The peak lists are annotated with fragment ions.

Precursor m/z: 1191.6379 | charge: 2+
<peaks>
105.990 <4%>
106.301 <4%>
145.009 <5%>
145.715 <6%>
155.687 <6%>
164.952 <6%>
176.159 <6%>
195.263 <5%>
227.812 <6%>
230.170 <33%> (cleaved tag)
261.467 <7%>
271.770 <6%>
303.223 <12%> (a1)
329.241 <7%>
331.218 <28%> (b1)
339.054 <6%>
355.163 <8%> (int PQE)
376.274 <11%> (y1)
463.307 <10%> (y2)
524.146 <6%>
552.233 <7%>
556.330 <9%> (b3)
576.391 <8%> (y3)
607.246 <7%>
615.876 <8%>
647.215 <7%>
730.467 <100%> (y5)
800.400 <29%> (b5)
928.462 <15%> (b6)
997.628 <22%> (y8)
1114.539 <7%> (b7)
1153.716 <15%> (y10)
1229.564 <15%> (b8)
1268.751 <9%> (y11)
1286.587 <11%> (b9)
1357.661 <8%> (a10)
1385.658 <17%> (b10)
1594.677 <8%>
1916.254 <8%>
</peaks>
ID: [TMT6plex]-TPQEDQWDGVGPIPGLSK[TMT6plex], probability 99%
Modifications: a TMT 6/10/11-plex tag on the N-terminus and a TMT 6/10/11-plex tag on K18
Theoretical neutral mass: 2381.2633 Da
Share of listed intensity explained: 75%
Backbone bonds with an ion: 12 of 17
Taxon: Canis lupus

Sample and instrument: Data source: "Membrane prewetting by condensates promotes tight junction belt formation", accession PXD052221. Sample: Canis lupus familiaris. Experimental condition: strain: MDCK-II. Proteolysis was carried out with trypsin. For these measurements the instrument was Orbitrap Fusion Lumos.